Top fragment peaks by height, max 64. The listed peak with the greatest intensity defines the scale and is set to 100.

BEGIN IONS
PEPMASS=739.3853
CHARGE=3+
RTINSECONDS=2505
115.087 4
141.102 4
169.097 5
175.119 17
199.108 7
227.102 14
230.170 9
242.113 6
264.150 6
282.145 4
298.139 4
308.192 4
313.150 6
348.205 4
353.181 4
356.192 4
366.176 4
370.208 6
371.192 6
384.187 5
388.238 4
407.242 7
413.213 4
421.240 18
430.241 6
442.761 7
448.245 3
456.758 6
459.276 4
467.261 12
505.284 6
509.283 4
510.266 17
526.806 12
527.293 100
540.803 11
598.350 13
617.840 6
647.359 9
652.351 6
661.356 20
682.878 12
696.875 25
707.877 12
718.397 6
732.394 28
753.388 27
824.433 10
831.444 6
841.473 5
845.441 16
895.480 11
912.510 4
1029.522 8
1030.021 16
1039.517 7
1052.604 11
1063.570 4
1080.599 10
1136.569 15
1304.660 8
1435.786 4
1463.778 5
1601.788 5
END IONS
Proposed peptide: [+229.1629]-SAARPEAPAPGSAAPEPPSAR, 0.99
Modifications: a TMT 6/10/11-plex tag on the N-terminus | Chemical formula: C92[13C]4H155N28[15N]O31 | Theoretical neutral mass: 2215.1548 Da | Mass error: -9.4 ppm | Intensity explained: 78% | Bond coverage: 15 of 20 | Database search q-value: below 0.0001 | Protein match: Synaptopodin 2-like protein (SYNPO2L, F7DZH1) | Protein's organism: Equus caballus | Measured neutral mass: 2215.134 Da | Residues whose order the peaks leave open: S1-A2, P5-E6, P15-E16, P18-A20
Fragment matches: [(141.102, "int. AP-CO"), (169.097, "int. AP"), (175.119, "y1"), (199.108, "int. PE-CO"), (227.102, "int. PE"), (230.170, "whole tag"), (242.113, "int. PGS"), (264.150, "y5(2+)"), (282.145, "int. PPS"), (298.139, "int. PEA"), (308.192, "b4(2+)"), (313.150, "int. APGS"), (348.205, "b5-NH3(2+)"), (353.181, "int. PPSA"), (384.187, "int. PGSAA"), (388.238, "b2"), (413.213, "y4-NH3"), (421.240, "b6(2+)"), (430.241, "y4"), (448.245, "b7-NH3(2+)"), (456.758, "b7(2+)"), (459.276, "b3"), (505.284, "b8(2+)"), (509.283, "y5-H2O"), (510.266, "y5-NH3"), (527.293, "y5"), (540.803, "b9(2+)"), (598.350, "b4-NH3"), (617.840, "b11(2+)"), (652.351, "b12-H2O(2+)"), (661.356, "b12(2+)"), (696.875, "b13(2+)"), (732.394, "b14(2+)"), (753.388, "y7"), (824.433, "y8"), (841.473, "b6"), (845.441, "b16(2+)"), (912.510, "b7"), (1039.517, "y11"), (1052.604, "a9"), (1063.570, "b9-NH3"), (1080.599, "b9"), (1136.569, "y12"), (1304.660, "y14"), (1435.786, "a14"), (1463.778, "b14"), (1601.788, "y17")]

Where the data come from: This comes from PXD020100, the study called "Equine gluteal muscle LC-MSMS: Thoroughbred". The sample comes from Equus caballus. The study asks which muscle proteins and pathways underlie susceptibility to recurrent exertional rhabdomyolysis in Thoroughbred racehorses. Gluteus medius biopsies from race-trained mares taken after exercise were compared between healthy controls and RER-susceptible horses (between episodes) by TMT-labelled quantitative proteomics; dantrolene-treated susceptible horses were studied by RNA-seq. The single deposited run is a merged TMT11 multiplex containing all samples. Snap-frozen gluteus medius lysed in RIPA with protease inhibitors, FASP trypsin digestion, TMT11 labelling, fractionation, 125 min PepMap RSLC nanoLC, Q Exactive HF-X, top-20 HCD (120k MS1, 45k MS2). Conditions of this sample: strain: Thoroughbred; material: gluteus medius muscle; mixed groups: 5 RER-susceptible and 5 control horses in one TMT11 multiplex. Proteins were proteolysed with trypsin.